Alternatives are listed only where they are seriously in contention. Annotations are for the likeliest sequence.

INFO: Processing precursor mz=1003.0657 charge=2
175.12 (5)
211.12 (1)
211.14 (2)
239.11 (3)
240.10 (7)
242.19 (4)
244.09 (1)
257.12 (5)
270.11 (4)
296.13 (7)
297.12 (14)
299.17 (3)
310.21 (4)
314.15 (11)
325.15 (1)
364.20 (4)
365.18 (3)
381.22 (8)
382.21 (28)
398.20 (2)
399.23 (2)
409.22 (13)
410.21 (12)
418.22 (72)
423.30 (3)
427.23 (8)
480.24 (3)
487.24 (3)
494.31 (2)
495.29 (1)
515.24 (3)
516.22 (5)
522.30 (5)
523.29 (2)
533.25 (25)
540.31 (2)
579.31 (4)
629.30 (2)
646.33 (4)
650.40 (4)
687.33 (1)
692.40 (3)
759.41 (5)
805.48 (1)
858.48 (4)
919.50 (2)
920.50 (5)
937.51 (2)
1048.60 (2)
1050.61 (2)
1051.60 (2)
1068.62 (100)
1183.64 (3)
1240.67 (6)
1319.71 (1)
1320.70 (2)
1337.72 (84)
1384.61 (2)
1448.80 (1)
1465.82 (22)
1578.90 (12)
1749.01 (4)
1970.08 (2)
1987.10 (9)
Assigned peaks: 1068.62 y9, 1337.72 y12, 418.22 y3, 533.25 y4, 1465.82 y13, 297.12 b3-NH3, 409.22 b4-H2O, 410.21 b4-NH3, 1578.90 y14, 314.15 b3, 427.23 b4, 240.10 b2-NH3, 296.13 b3-H2O, 1240.67 y11, 257.12 b2, 175.12 y1, 759.41 y6, 516.22 y4-NH3, 522.30 b5-H2O, 242.19 int(IK), 1749.01 y16, 650.40 b6-H2O, 646.33 y5, 858.48 y7, 270.11 int(PGD), 310.21 int(PIV), 579.31 int(PGDPIV), 239.11 b2-H2O, 1183.64 y10, 480.24 int(PGDPI), 515.24 y4-H2O, 423.30 int(PIVL), 299.17 int(QGI), 398.20 int(KPGD), 1051.60 y9-NH3, 399.23 a4, 919.50 b9-H2O, 211.14 int(PI), 629.30 y5-NH3, 1320.70 y12-NH3, 540.31 b5, 937.51 b9, 1319.71 y12-H2O, 1448.80 y13-NH3
Proposed peptide: QQGIIKPGDPIVLLN[+0.9840]GWR - confident, 99%
Modifications: deamidation on N15 | Elemental formula: C92H149N25O25 | Mass error: +0.6 ppm | Intensity explained: 85% | Bonds covered: 14 of 17 | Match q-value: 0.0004

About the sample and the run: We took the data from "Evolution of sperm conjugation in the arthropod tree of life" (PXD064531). Sample conditions: organism: Cuerna striata; material: spermatostyles (pooled from several males); extract: SDS-PAGE gel slice, in-gel tryptic digest; fraction: gel slice 3. The protease used was trypsin. Data were collected on Orbitrap Fusion Lumos.